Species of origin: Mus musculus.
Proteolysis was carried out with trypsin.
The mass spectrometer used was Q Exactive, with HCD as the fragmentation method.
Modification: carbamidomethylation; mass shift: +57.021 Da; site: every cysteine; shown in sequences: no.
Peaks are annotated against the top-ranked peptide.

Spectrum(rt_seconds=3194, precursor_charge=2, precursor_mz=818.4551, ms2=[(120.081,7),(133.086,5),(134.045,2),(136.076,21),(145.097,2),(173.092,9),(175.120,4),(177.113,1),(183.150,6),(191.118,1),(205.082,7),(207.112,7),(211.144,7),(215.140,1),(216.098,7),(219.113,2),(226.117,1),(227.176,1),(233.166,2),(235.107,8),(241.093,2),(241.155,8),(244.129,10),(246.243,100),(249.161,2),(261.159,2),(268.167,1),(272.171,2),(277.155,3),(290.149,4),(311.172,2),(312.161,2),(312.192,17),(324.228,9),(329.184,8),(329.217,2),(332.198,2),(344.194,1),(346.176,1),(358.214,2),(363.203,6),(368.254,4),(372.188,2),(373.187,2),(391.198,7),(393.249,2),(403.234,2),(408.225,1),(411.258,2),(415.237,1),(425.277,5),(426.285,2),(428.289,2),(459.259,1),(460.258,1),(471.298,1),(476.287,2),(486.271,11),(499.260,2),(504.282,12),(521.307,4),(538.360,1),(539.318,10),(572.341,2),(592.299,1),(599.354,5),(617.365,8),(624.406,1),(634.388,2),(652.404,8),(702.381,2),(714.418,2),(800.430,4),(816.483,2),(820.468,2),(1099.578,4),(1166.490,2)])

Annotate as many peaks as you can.
134.045 y1; 205.082 y2; 173.092 b2; 244.129 b3; 391.198 b4; 504.282 b5; 617.365 b6; 714.418 b7; 226.117 b3-H2O; 373.187 b4-H2O; 486.271 b5-H2O; 599.354 b6-H2O; 145.097 a2; 363.203 a4; 476.287 a5; 290.149 internal-AAF; 311.172 internal-LSQ-H2O; 324.228 internal-LLP; 329.184 internal-LSQ; 332.198 internal-AFL; 403.234 internal-AAFL; 411.258 internal-PILS; 471.298 internal-FLLP; 539.318 internal-PILSQ; 652.404 internal-PILSQI; 120.081 imm(F); 136.076 imm(Y)

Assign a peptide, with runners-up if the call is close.
TAAFLLPILSQIYAD [0.99]

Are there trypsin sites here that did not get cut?
There are none.